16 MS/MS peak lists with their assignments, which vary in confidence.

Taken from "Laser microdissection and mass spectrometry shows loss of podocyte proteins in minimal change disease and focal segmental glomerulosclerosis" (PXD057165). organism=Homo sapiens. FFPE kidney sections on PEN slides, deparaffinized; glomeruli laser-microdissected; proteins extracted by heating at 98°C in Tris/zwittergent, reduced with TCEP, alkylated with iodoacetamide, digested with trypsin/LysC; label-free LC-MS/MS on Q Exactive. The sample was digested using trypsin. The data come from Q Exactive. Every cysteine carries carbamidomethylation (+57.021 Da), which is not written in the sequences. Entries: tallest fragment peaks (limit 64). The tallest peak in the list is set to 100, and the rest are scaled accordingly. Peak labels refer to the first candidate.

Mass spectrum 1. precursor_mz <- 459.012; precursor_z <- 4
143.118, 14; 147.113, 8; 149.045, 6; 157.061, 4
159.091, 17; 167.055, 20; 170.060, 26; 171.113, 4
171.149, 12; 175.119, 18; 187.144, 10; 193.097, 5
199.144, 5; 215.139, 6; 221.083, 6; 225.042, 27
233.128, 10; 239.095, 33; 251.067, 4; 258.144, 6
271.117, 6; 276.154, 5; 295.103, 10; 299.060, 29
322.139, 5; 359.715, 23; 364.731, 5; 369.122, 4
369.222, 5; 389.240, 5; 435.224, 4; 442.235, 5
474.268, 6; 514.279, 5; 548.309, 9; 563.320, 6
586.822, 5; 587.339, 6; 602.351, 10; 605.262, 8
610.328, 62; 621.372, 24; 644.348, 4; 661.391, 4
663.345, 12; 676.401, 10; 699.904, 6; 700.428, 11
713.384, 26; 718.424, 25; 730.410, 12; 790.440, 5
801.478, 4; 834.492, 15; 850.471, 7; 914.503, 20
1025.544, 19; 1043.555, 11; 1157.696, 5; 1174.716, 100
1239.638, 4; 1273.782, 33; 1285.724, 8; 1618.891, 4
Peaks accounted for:
| m/z | ion |
|---|---|
| 175.119 | y1+ |
| 187.144 | a2+ |
| 215.139 | b2+ |
| 369.222 | y3+ |
| 435.224 | b4+ |
| 548.309 | b5+ |
| 586.822 | y10++ |
| 610.328 | y6+ |
| 661.391 | b6+ |
| 699.904 | y12++ |
| 1285.724 | y11+ |
| 1618.891 | y14+ |
Candidate peptides:
1. ITGYIIKYEK(me)PGSPPR (15%)
2. ITGYIIK(me)YEKPGSPPR (15%)
Localization is not certain.

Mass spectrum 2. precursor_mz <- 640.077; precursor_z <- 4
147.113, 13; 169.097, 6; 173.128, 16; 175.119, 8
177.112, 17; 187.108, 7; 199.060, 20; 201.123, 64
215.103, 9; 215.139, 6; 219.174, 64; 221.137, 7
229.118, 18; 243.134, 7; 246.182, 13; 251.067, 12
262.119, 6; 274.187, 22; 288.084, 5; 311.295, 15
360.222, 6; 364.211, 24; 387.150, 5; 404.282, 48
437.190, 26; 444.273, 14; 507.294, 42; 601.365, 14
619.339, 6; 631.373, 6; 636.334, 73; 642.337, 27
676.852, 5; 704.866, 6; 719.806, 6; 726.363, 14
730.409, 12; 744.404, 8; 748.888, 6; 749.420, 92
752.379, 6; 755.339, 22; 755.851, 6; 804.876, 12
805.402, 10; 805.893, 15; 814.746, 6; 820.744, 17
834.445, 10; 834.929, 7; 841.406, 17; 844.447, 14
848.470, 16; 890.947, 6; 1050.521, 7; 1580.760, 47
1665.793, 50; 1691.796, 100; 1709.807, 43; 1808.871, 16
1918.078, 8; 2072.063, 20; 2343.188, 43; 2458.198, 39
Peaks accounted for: no ion series assigned
Candidate peptides: no confident match

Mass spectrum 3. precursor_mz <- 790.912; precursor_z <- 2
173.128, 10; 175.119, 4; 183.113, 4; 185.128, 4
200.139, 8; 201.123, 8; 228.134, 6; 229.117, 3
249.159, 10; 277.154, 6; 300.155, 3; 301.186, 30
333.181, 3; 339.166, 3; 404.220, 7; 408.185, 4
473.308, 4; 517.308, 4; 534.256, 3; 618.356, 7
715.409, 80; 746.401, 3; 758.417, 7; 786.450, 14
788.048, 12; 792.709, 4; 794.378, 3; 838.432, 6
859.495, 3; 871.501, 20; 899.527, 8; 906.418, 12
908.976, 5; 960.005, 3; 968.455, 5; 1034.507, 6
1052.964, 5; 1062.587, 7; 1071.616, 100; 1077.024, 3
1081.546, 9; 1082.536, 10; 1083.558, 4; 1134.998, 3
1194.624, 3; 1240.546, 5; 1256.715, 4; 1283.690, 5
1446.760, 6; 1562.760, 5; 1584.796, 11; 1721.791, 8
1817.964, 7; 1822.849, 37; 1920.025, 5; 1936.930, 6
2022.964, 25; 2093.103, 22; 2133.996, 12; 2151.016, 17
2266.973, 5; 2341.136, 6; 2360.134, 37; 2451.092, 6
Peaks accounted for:
| m/z | ion |
|---|---|
| 201.123 | a2+ |
| 229.117 | b2+ |
| 300.155 | b3+ |
| 715.409 | b7+ |
| 786.450 | b8+ |
| 1081.546 | y10+ |
| 1194.624 | y11+ |
Candidate peptides:
1. VEASISKASSFLGEK(fo) (50%)
2. VEASISK(fo)ASSFLGEK (35%)
Localization is not certain.

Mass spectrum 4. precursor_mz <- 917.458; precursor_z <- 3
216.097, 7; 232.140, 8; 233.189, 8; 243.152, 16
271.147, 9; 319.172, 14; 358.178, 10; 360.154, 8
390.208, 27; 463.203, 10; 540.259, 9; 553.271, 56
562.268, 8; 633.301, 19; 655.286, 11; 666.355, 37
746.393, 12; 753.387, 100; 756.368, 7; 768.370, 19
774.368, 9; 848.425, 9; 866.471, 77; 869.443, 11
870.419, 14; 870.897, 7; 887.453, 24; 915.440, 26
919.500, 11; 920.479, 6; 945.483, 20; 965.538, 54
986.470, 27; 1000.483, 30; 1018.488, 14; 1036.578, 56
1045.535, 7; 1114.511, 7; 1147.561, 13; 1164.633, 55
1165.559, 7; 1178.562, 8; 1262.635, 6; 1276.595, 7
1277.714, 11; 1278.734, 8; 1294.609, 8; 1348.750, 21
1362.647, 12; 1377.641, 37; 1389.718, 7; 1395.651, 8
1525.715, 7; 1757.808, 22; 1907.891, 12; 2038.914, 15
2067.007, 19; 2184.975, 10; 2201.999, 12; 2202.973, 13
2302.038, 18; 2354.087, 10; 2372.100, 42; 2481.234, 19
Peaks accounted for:
| m/z | ion |
|---|---|
| 216.097 | int(NT) |
| 232.140 | y2+ |
| 319.172 | y3+ |
| 390.208 | y4+ |
| 463.203 | int(PAMY) |
| 553.271 | y5+ |
| 562.268 | int(PAMYV) |
| 633.301 | int(PAMYVA) |
| 666.355 | y6+ |
| 753.387 | y7+ |
| 866.471 | y8+ |
| 965.538 | y9+ |
| 1036.578 | y10+ |
| 1164.633 | y11+ |
| 1277.714 | y12+ |
| 1348.750 | y13+ |
| 2067.007 | b19-H2O+ |
Candidate peptides:
1. MFEAFNTPAMYVAIQAVLSLYASGR (99%)
Modified residues: none
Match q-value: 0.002

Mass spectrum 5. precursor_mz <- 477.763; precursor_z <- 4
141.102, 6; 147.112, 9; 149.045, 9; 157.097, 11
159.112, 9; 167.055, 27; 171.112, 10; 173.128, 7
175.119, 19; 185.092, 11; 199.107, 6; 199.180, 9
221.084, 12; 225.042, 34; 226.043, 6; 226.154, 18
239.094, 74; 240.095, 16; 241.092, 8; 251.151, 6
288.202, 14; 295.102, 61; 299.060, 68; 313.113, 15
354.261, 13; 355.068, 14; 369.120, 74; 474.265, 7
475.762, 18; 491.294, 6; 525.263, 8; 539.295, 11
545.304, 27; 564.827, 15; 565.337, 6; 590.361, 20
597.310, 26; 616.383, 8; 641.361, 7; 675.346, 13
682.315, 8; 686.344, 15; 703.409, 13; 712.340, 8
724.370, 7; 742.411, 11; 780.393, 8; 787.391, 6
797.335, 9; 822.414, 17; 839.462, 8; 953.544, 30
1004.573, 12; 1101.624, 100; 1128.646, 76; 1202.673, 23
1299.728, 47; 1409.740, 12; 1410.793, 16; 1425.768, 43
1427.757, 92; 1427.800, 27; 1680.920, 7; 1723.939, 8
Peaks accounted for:
| m/z | ion |
|---|---|
| 157.097 | a2+ |
| 175.119 | y1+ |
| 185.092 | b2+ |
| 474.265 | y4-NH3+ |
| 491.294 | y4+ |
| 525.263 | int(PKPSD) |
| 564.827 | y10++ |
| 590.361 | y5+ |
| 780.393 | b8+ |
| 1128.646 | y10+ |
| 1409.740 | y13-H2O+ |
| 1427.757 | y13+ |
| 1723.939 | y16+ |
Candidate peptides:
1. SPAPKPSDLRPGDVSSK(me)R (40%)

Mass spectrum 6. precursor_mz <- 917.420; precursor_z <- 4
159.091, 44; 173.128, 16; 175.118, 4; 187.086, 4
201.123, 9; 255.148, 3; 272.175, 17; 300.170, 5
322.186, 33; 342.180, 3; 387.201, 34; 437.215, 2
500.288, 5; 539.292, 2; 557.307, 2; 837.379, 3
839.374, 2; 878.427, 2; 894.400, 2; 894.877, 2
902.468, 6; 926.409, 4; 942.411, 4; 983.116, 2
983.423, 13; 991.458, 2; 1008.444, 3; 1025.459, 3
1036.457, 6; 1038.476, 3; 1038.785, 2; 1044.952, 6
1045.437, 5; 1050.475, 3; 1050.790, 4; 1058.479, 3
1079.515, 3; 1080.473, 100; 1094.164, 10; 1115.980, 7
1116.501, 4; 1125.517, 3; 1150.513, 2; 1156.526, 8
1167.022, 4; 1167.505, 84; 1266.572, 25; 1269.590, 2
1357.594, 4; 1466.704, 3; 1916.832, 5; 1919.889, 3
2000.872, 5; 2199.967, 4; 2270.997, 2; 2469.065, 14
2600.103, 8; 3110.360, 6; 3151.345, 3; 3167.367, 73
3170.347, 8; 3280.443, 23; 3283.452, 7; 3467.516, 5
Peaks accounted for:
| m/z | ion |
|---|---|
| 159.091 | imm. W |
| 173.128 | a2+ |
| 175.118 | y1+ |
| 201.123 | b2+ |
| 272.175 | int(LW-CO) |
| 300.170 | int(LW) |
| 322.186 | y2+ |
| 387.201 | b3+ |
| 437.215 | y3+ |
| 500.288 | b4+ |
| 539.292 | b5-H2O+ |
| 557.307 | b5+ |
| 839.374 | y6+ |
| 926.409 | y7+ |
| 942.411 | b17-H2O++ |
| 983.116 | y28+++ |
| 983.423 | y8+ |
| 1008.444 | b19++ |
| 1044.952 | y20++ |
| 1080.473 | y9+ |
| 1094.164 | y31+++ |
| 1115.980 | y22++ |
| 1167.505 | y10+ |
| 1266.572 | y11+ |
| 1466.704 | y13+ |
| 1916.832 | y18+ |
| 2270.997 | b22-NH3+ |
| 2469.065 | y24+ |
| 2600.103 | y25+ |
| 3110.360 | y29+ |
| 3167.367 | y30+ |
| 3280.443 | y31+ |
Candidate peptides:
1. SLWIGYSFLMHTAAGDEGGGQSLVSPGSCLEDFR and a sodium ion in place of a proton (+21.982 Da), position not fixed by the fragments (90%)

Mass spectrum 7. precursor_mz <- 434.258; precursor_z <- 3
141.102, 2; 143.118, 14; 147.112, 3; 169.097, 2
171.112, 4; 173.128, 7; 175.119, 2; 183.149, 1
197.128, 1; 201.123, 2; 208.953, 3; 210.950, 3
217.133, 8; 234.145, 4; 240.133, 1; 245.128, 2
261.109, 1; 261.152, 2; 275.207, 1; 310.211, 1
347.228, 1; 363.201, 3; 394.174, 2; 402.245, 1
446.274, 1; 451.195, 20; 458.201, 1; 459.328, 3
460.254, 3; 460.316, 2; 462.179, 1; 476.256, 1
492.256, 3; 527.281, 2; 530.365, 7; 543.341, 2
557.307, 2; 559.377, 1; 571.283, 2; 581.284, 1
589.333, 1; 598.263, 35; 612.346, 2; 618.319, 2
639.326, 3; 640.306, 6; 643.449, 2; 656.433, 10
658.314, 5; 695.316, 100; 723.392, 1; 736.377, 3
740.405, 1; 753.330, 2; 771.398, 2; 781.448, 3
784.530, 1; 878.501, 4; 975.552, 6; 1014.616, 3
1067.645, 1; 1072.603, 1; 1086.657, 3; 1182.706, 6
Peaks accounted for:
| m/z | ion |
|---|---|
| 147.112 | y1+ |
| 275.207 | y2+ |
| 458.201 | b4+ |
| 459.328 | y4+ |
| 530.365 | y5+ |
| 571.283 | b5+ |
| 640.306 | b6-H2O+ |
| 643.449 | y6+ |
| 658.314 | b6+ |
| 771.398 | b7+ |
Candidate peptides:
1. ERN(deam)GLSLAALKK (40%)

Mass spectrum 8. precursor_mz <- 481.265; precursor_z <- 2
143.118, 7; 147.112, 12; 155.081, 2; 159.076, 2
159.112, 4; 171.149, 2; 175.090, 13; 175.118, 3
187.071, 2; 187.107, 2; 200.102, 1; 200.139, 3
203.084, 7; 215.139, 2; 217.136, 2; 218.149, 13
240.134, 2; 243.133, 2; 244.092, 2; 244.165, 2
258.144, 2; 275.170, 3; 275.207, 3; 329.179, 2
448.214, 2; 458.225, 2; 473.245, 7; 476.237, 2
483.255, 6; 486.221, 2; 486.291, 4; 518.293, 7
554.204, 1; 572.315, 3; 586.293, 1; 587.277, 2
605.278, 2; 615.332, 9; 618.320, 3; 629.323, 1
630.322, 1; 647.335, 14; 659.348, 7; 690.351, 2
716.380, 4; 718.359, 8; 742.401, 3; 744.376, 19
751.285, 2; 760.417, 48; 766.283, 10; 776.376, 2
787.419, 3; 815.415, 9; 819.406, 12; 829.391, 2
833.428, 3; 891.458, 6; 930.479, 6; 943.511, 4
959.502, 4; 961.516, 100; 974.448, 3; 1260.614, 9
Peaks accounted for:
| m/z | ion |
|---|---|
| 147.112 | y1+ |
| 200.139 | y2-H2O+ |
| 218.149 | y2+ |
| 244.165 | b2+ |
| 329.179 | y3-H2O+ |
| 458.225 | y4-H2O+ |
| 476.237 | y4+ |
| 486.291 | b4+ |
| 605.278 | y5+ |
| 615.332 | b5+ |
| 716.380 | a6+ |
| 718.359 | y6+ |
| 744.376 | b6+ |
| 787.419 | a7+ |
| 815.415 | b7+ |
| 819.406 | y7+ |
| 961.516 | precursor+ |
Candidate peptides:
1. K(me)TLEEEAK (90%)
Modified residues: methylation on K1
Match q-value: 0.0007

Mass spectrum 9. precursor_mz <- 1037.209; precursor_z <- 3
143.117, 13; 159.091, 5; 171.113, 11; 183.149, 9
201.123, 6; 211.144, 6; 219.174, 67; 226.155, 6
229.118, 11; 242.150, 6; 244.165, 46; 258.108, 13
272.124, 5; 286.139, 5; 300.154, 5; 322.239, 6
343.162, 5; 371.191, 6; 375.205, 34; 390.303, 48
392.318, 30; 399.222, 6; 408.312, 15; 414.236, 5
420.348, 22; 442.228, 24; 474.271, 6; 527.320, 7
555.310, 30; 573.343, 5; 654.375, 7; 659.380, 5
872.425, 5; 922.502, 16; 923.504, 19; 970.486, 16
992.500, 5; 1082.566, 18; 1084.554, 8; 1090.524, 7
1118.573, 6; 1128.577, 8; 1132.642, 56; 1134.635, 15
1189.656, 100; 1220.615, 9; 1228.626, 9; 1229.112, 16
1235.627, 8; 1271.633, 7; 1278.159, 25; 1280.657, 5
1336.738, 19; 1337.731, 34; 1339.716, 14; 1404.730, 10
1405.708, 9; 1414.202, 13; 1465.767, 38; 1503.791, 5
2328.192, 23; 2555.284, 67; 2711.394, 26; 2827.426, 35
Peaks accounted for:
| m/z | ion |
|---|---|
| 143.117 | a2+ |
| 171.113 | b2+ |
| 183.149 | int(PI-CO) |
| 201.123 | int(IS) |
| 211.144 | int(PI) |
| 226.155 | y2-H2O+ |
| 229.118 | int(ID) |
| 242.150 | int(LQ) |
| 244.165 | y2+ |
| 258.108 | int(QE) |
| 272.124 | int(DGV) |
| 286.139 | int(IDG) |
| 300.154 | int(VEA) |
| 371.191 | int(LQE) |
| 375.205 | y3+ |
| 399.222 | b4+ |
| 442.228 | int(ALQE) |
| 474.271 | y4+ |
| 527.320 | a6+ |
| 555.310 | b6+ |
| 573.343 | y5+ |
| 654.375 | b7+ |
| 922.502 | y8+ |
| 1082.566 | b11+ |
| 1128.577 | y20++ |
| 1132.642 | y10+ |
| 1189.656 | y11+ |
| 1228.626 | y22++ |
| 1278.159 | y23++ |
| 1336.738 | y12+ |
| 1404.730 | y26-H2O++ |
| 1465.767 | y13+ |
| 2555.284 | y23+ |
| 2711.394 | y25+ |
Candidate peptides:
1. GLIDGVVEADLVEALQEFGPISYVVVMPK and a sodium ion in place of a proton (+21.982 Da), position not fixed by the fragments (90%)

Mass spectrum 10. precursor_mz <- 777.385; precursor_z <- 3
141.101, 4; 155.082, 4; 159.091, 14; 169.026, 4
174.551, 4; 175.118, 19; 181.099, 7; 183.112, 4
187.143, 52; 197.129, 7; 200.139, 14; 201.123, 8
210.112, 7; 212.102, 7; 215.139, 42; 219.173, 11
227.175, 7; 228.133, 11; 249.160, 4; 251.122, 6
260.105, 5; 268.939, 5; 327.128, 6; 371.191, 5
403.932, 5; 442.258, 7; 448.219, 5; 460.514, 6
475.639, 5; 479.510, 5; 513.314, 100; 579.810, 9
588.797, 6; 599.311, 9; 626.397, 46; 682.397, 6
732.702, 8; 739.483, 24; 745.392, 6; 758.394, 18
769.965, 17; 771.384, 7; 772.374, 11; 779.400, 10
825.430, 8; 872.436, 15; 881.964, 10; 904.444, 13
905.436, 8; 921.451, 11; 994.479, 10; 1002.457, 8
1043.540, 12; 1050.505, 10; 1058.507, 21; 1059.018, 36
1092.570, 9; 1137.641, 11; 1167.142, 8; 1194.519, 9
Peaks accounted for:
| m/z | ion |
|---|---|
| 175.118 | y1+ |
| 187.143 | a2+ |
| 197.129 | b2-H2O+ |
| 215.139 | b2+ |
| 227.175 | int(LL) |
| 513.314 | y5+ |
| 579.810 | y11++ |
| 626.397 | y6+ |
| 739.483 | y7+ |
| 758.394 | y14++ |
| 771.384 | precursor-H2O+++ |
| 872.436 | y16++ |
| 1058.507 | y19++ |
| 1059.018 | y19++ 13C |
Candidate peptides:
1. TLENELDELDPDNALLPAGLR, carrying a sodium ion in place of a proton (+21.982 Da) at an undetermined site (40%)

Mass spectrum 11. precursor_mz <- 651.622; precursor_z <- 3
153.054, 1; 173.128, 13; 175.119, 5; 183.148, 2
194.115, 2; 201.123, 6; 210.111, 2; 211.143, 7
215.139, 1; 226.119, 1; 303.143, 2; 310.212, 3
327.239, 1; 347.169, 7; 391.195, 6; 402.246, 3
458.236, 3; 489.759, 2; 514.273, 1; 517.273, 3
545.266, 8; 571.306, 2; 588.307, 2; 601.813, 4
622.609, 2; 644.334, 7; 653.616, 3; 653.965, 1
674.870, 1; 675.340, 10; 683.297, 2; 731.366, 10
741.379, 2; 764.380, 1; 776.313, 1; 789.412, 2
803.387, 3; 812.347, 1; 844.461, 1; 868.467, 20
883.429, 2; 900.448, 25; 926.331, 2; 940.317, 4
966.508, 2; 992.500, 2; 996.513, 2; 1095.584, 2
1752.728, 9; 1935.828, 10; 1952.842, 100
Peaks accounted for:
| m/z | ion |
|---|---|
| 173.128 | a2+ |
| 175.119 | y1+ |
| 201.123 | b2+ |
| 402.246 | y3+ |
| 517.273 | y4+ |
| 588.307 | y5+ |
| 622.609 | y16+++ |
| 675.340 | y6+ |
| 683.297 | y12++ |
| 803.387 | y7+ |
| 812.347 | y14++ |
| 883.429 | y8-NH3+ |
| 900.448 | y8+ |
| 940.317 | b8+ |
| 996.513 | y9-NH3+ |
| 1752.728 | y15+ |
| 1952.842 | precursor+ |
Candidate peptides:
1. SLEEEGQELPQSADVQR with a calcium ion in place of two protons (+37.947 Da); the site is not settled (90%)

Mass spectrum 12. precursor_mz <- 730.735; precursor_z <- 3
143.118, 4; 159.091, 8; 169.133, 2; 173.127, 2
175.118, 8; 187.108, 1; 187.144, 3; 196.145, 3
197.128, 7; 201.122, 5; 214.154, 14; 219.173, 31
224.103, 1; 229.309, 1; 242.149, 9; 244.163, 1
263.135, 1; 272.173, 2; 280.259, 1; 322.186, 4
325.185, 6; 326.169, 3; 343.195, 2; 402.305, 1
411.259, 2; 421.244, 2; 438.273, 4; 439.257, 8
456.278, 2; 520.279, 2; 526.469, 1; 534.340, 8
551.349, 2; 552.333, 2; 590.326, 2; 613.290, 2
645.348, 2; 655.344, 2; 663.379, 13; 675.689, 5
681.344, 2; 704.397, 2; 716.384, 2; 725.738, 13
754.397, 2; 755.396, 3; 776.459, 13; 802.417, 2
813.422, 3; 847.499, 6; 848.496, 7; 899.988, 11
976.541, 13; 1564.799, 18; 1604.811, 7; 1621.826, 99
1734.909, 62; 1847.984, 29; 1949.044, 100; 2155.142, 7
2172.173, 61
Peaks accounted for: no ion series assigned
Candidate peptides: unidentified

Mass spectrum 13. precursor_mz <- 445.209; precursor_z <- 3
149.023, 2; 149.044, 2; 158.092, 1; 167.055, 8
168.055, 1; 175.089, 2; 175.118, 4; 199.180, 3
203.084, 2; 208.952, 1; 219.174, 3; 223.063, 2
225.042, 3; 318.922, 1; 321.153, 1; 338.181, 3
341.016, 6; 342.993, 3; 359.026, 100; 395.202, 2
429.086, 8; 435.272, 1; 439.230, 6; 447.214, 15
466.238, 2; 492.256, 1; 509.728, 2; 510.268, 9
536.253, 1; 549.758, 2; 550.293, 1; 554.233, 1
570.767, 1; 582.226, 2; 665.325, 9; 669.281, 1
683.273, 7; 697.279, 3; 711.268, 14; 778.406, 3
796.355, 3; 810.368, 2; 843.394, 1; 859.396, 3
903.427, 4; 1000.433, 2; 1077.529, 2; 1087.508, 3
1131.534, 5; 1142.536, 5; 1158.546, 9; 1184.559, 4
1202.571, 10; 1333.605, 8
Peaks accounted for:
| m/z | ion |
|---|---|
| 158.092 | y1-NH3+ |
| 175.089 | a2+ |
| 175.118 | y1+ |
| 203.084 | b2+ |
| 321.153 | y2-NH3+ |
| 338.181 | y2+ |
| 439.230 | y3+ |
| 492.256 | y4-H2O+ |
| 509.728 | y8++ |
| 510.268 | y4+ |
| 683.273 | a6+ |
| 711.268 | b6+ |
| 903.427 | y7+ |
| 1000.433 | y8-H2O+ |
| 1131.534 | y9+ |
| 1184.559 | y10-H2O+ |
| 1202.571 | y10+ |
| 1333.605 | precursor+ |
Candidate peptides:
1. MALDIEIATYR + a calcium ion in place of two protons (+37.947 Da) (site open) (90%)

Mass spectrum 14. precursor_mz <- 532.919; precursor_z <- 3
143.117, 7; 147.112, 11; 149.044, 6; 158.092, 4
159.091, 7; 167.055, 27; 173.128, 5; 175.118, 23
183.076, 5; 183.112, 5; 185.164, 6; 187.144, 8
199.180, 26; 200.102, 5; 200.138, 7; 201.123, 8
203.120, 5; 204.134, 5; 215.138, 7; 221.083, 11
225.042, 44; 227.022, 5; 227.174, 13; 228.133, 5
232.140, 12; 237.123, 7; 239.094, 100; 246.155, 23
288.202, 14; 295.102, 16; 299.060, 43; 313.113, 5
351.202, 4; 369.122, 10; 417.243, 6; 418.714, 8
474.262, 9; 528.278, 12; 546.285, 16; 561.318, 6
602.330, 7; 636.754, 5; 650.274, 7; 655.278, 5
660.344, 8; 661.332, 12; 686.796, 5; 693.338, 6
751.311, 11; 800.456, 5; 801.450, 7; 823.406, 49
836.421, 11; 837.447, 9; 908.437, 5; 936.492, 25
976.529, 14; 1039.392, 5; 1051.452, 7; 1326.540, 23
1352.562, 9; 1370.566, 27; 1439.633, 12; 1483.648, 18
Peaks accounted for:
| m/z | ion |
|---|---|
| 158.092 | y1-NH3+ |
| 175.118 | y1+ |
| 199.180 | a2+ |
| 227.174 | b2+ |
| 288.202 | y2+ |
| 417.243 | y3+ |
| 528.278 | y4-H2O+ |
| 546.285 | y4+ |
| 1051.452 | b9+ |
| 1352.562 | y11-H2O+ |
| 1370.566 | y11+ |
| 1483.648 | y12+ |
Candidate peptides:
1. LLVVDQETDEELR, carrying a calcium ion in place of two protons (+37.947 Da) at an undetermined site (90%)

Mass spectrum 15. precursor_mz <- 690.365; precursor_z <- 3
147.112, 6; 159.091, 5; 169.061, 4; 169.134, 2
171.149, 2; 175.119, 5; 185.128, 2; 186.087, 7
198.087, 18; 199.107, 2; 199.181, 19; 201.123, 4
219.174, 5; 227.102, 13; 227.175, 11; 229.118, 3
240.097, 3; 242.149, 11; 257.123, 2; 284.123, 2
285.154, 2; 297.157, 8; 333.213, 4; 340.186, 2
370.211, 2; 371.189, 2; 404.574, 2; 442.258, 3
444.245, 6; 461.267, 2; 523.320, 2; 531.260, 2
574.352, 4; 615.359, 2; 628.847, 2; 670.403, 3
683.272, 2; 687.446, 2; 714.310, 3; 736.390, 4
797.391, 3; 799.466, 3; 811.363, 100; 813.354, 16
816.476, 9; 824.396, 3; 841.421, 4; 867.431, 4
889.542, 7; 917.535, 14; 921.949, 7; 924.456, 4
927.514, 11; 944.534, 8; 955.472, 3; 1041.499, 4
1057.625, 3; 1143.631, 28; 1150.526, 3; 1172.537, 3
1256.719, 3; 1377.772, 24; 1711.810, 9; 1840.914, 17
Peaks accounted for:
| m/z | ion |
|---|---|
| 147.112 | y1+ |
| 169.061 | b2-NH3+ |
| 186.087 | b2+ |
| 285.154 | b3+ |
| 333.213 | y3+ |
| 444.245 | y4-NH3+ |
| 461.267 | y4+ |
| 574.352 | y5+ |
| 670.403 | y6-NH3+ |
| 687.446 | y6+ |
| 799.466 | y7-NH3+ |
| 816.476 | y7+ |
| 927.514 | y8-NH3+ |
| 944.534 | y8+ |
| 1057.625 | y9+ |
Candidate peptides:
1. GQVE(me)QANQE(me)LQELIQSVK (80%)

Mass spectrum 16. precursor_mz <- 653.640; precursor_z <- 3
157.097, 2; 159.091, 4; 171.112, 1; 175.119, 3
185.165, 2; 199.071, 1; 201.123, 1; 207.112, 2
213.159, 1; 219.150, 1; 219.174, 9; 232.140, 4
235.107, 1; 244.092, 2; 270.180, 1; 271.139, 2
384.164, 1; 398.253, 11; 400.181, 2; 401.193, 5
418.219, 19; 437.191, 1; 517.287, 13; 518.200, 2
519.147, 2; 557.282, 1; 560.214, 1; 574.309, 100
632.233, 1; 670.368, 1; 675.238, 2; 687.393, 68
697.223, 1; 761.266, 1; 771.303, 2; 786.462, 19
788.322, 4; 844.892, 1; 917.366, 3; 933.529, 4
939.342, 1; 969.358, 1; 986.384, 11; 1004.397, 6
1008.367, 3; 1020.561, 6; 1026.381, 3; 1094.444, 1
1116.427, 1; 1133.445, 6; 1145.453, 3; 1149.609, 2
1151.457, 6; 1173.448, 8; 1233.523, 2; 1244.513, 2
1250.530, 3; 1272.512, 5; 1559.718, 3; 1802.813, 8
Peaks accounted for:
| m/z | ion |
|---|---|
| 157.097 | b2+ |
| 159.091 | imm. W |
| 171.112 | int(LG) |
| 175.119 | y1+ |
| 185.165 | int(VL-CO) |
| 207.112 | int(SF-CO) |
| 213.159 | int(VL) |
| 232.140 | y2+ |
| 235.107 | int(SF) |
| 244.092 | int(NE) |
| 270.180 | int(VLG) |
| 271.139 | b3+ |
| 400.181 | b4+ |
| 401.193 | y3-NH3+ |
| 418.219 | y3+ |
| 517.287 | y4+ |
| 557.282 | y5-NH3+ |
| 560.214 | b5+ |
| 574.309 | y5+ |
| 670.368 | y6-NH3+ |
| 687.393 | y6+ |
| 697.223 | b6+ |
| 786.462 | y7+ |
| 844.892 | y14++ |
| 933.529 | y8+ |
| 939.342 | b8+ |
| 1008.367 | b9-H2O+ |
| 1020.561 | y9+ |
| 1026.381 | b9+ |
| 1145.453 | a10+ |
| 1149.609 | y10+ |
| 1173.448 | b10+ |
| 1244.513 | a11+ |
| 1272.512 | b11+ |
| 1559.718 | y13+ |
| 1802.813 | y15+ |
Candidate peptides:
1. GVNECDIESFVLGVWGR plus a sodium ion in place of a proton (+21.982 Da), site not determined (90%)